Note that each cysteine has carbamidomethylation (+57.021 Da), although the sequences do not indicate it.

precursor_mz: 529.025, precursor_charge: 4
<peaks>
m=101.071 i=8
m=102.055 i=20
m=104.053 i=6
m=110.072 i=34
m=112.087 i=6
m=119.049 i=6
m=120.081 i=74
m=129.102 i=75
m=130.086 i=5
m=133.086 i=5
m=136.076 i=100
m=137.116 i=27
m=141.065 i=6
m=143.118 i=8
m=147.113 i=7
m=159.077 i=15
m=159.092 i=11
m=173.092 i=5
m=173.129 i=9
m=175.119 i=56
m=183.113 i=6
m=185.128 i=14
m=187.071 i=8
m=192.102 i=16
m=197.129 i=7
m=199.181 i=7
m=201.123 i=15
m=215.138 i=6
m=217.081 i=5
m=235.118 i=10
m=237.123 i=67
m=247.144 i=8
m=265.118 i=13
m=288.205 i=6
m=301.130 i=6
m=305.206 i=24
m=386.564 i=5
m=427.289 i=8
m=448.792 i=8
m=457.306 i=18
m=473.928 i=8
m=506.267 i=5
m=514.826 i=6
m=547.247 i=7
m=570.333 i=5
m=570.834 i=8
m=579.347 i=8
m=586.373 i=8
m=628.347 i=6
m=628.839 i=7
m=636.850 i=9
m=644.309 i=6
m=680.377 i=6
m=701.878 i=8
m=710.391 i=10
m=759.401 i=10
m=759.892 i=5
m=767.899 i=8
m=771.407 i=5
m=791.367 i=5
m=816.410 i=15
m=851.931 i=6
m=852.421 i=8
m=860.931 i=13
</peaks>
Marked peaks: E immonium (102.055) | R-NH3 immonium (112.087) | F immonium (120.081) | Y immonium (136.076) | int. TG-H2O (141.065) | int. TG (159.077) | int. TV-CO (173.129) | y1 (175.119) | int. TV-H2O (183.113) | int. GE (187.071) | int. TV (201.123) | int. YT-CO (237.123) | int. YT (265.118) | y7+++ (305.206) | y9+++ (386.564) | y7-NH3++ (448.792) | y7++ (457.306) | y11+++ (473.928) | y8++ (514.826) | y9-H2O++ (570.333) | y9-NH3++ (570.834) | y9++ (579.347) | y10-NH3++ (628.347) | y10++ (636.850) | y11-NH3++ (701.878) | y11++ (710.391) | y12-NH3++ (759.401) | y12++ (767.899) | y14-H2O++ (851.931) | y14-NH3++ (852.421) | y14++ (860.931)
Possible peptides:
  KYTGEDFDEDLRTVLRR (0.99)
Molecular formula: C91H145N27O31 | Calculated mass: 2112.0600 Da | Intensity explained: 61% | Bond coverage: 8 of 16 | Source protein: Cytoplasmic dynein 1 heavy chain 1 (DYNC1H1, Q14204) | Species: Homo sapiens | Residues whose order the peaks leave open: K1-T3, G4-E5, L11-R16

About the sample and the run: The sample analysed here came from Homo sapiens. Recorded for this sample: material: breast tumour tissue (FFPE) spiked with super-SILAC mix. The proteins underwent trypsin digestion. Note that fragmentation was by HCD.